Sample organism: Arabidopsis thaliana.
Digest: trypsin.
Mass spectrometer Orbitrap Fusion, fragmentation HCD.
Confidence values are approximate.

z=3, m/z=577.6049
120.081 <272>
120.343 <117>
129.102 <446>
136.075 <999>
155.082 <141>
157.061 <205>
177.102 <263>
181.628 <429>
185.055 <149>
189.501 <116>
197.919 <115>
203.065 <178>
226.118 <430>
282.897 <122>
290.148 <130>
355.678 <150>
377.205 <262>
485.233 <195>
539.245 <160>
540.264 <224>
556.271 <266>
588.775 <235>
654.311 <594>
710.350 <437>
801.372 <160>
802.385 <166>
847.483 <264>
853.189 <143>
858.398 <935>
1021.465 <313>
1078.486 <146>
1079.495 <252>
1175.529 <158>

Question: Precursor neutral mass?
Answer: 1729.793 Da, where the mass equals 3 times (m/z − 1.00728).

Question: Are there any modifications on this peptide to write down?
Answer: Negative.

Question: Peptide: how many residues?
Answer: 15 residues in total.

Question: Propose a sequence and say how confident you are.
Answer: {"SDKPQPGYGFNYTEK": "99%"}

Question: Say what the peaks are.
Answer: {"120.081": "F immonium", "129.102": "y1-H2O", "136.075": "Y immonium", "155.082": "PG internal", "185.055": "b2-H2O", "203.065": "b2", "226.118": "PQ internal", "355.678": "b7^2", "377.205": "y3", "539.245": "b10^2", "540.264": "y4", "556.271": "b5", "654.311": "y5", "710.350": "b7", "801.372": "y6", "858.398": "y7", "1021.465": "y8", "1078.486": "y9", "1175.529": "y10"}

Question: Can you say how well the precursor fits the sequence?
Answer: Theoretical m/z 577.6055; mass error -1.1 ppm.

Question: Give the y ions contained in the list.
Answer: y3, y4, y5, y6, y7, y8, y9 and y10.